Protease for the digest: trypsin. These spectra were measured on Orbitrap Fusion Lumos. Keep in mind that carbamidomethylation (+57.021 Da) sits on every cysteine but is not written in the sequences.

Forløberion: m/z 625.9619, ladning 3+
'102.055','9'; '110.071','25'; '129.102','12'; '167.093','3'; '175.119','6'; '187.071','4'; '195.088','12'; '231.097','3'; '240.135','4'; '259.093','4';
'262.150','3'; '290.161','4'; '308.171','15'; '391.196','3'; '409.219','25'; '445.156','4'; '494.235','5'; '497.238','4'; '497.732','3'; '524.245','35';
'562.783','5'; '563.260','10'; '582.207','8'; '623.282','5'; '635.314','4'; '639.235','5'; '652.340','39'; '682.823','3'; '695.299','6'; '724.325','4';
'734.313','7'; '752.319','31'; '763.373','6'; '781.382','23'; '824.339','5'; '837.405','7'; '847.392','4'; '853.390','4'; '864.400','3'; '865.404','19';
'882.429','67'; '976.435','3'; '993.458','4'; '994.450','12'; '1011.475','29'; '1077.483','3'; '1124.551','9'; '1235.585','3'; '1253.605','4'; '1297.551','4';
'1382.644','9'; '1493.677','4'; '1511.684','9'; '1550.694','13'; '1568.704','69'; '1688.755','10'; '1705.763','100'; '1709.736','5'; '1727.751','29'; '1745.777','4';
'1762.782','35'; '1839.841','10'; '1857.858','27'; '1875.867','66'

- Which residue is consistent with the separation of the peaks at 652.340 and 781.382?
  Delta = 129.042; match: glutamate (E) (residue mass 129.043).

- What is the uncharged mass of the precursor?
  1874.864 Da = 3 × (m/z − 1.00728).

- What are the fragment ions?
  1705.763 -> y(14) | 1568.704 -> y(13) | 882.429 -> y(7) | 1875.867 -> parent | 652.340 -> y(5) | 1762.782 -> y(15) | 524.245 -> y(4) | 752.319 -> b(7) | 1011.475 -> y(8) | 409.219 -> y(3) | 110.071 -> H immonium | 781.382 -> y(6) | 865.404 -> b(8) | 308.171 -> b(3) | 1550.694 -> y(13)-H2O | 994.450 -> b(9) | 195.088 -> GH internal | 1124.551 -> y(9) | 102.055 -> E immonium | 1382.644 -> y(11) | 1511.684 -> y(12) | 734.313 -> b(7)-H2O | 837.405 -> a(8) | 763.373 -> y(6)-H2O | 175.119 -> y(1) | 623.282 -> b(6) | 562.783 -> y(9)(2+) | 494.235 -> b(5) | 847.392 -> b(8)-H2O | 993.458 -> y(8)-H2O | 187.071 -> GE internal | 635.314 -> y(5)-NH3 | 290.161 -> b(3)-H2O | 497.238 -> y(8)-H2O(2+) | 445.156 -> GEEE internal | 724.325 -> a(7) | 1253.605 -> y(10) | 1493.677 -> y(12)-H2O | 853.390 -> y(14)(2+) | 259.093 -> EE internal | 391.196 -> y(6)(2+) | 167.093 -> GH-CO internal | 231.097 -> ET internal | 1077.483 -> b(10)-H2O | 1235.585 -> y(10)-H2O | 497.732 -> b(9)(2+) | 976.435 -> b(9)-H2O | 682.823 -> y(11)-H2O(2+) | 262.150 -> y(2)

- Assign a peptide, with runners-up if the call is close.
  LGHGEEELETEKDFSR
Confidence: 99%
Also possible: n/a

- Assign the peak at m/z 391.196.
  It is y(6)(2+) at m/z 391.196: the last 6 residues (EKDFSR), charge 2+.